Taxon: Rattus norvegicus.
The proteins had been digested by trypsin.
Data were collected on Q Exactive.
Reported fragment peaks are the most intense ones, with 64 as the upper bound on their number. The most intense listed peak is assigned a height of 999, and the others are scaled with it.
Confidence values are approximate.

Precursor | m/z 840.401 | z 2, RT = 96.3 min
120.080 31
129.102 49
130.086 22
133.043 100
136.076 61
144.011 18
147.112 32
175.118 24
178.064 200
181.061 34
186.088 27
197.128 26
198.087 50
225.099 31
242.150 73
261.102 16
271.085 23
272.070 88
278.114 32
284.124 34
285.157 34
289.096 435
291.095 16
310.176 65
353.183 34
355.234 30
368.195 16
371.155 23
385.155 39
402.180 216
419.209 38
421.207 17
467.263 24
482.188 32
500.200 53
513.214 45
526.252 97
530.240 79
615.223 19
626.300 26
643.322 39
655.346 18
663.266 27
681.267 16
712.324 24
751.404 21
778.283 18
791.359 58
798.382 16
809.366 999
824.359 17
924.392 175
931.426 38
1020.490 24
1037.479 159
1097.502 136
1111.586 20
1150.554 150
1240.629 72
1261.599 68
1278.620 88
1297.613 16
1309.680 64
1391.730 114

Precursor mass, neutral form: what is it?
(m/z − 1.00728) × 2 = 1678.787 Da.

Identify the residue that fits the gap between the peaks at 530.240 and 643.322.
The match is leucine or isoleucine (L/I): gap 113.082, residue mass 113.084.

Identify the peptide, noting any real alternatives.
* C[Carbamidomethyl]QLQLLDPGESEYK, 99%

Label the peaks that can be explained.
129.102 (y1-H2O), 130.086 (y1-NH3), 133.043 (a1), 136.076 (immonium Y), 147.112 (y1), 242.150 (int QL), 261.102 (a2), 271.085 (b2-H2O), 272.070 (b2-NH3), 284.124 (int PGE), 289.096 (b2), 310.176 (y2), 355.234 (int LQL), 371.155 (int PGES), 385.155 (b3-NH3), 402.180 (b3), 421.207 (y3-H2O), 500.200 (int PGESE), 513.214 (b4-NH3), 526.252 (y4), 530.240 (b4), 626.300 (b5-NH3), 643.322 (b5), 663.266 (int PGESEY), 791.359 (y7-H2O), 809.366 (y7), 924.392 (y8), 1037.479 (y9), 1150.554 (y10), 1261.599 (y11-NH3), 1278.620 (y11)

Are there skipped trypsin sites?
No, none.

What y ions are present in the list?
y1, y2, y4, y7, y8, y9, y10 and y11.